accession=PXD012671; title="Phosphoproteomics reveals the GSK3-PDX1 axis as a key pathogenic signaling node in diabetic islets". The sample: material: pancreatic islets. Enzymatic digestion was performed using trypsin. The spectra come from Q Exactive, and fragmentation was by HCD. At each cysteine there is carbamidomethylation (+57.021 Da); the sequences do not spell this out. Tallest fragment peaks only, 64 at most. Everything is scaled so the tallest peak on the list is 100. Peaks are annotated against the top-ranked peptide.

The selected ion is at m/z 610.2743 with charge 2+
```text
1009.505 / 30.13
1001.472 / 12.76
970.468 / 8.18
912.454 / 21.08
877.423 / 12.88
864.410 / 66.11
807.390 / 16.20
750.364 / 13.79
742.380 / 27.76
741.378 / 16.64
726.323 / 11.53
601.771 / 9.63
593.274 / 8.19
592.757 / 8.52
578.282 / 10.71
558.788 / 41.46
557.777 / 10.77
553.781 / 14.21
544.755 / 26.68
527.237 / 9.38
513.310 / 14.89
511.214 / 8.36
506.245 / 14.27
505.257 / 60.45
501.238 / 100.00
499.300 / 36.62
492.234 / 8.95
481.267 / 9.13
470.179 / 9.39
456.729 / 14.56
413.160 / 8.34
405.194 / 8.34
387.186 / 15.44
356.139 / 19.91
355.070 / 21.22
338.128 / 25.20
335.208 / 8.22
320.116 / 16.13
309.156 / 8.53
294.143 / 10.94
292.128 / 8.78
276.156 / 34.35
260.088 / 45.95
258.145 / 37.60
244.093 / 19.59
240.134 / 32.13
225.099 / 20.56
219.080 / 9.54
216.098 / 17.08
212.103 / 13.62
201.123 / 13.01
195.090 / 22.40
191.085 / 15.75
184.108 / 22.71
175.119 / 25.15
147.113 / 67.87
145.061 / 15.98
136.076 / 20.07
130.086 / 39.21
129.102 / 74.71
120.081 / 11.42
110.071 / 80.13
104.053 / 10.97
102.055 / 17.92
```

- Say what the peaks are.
  102.055 = imm E | 104.053 = imm M | 110.071 = imm H | 120.081 = imm F | 129.102 = y1-H2O | 130.086 = y1-NH3 | 147.113 = y1 | 191.085 = a2 | 195.090 = internal HG | 212.103 = internal GGP | 219.080 = b2 | 225.099 = internal SH | 258.145 = y2-H2O | 276.156 = y2 | 338.128 = b3-H2O | 356.139 = b3 | 387.186 = y3-H2O | 405.194 = y3 | 413.160 = b4 | 470.179 = b5 | 492.234 = y9-H2O++ | 501.238 = y9++ | 506.245 = y4 | 544.755 = y10++ | 750.364 = y6 | 807.390 = y7 | 864.410 = y8 | 1001.472 = y9

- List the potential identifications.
  MSHGGPFTEEK
Probability correct: 99%

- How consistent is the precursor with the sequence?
  +0.1 ppm, based on a calculated m/z of 610.2742.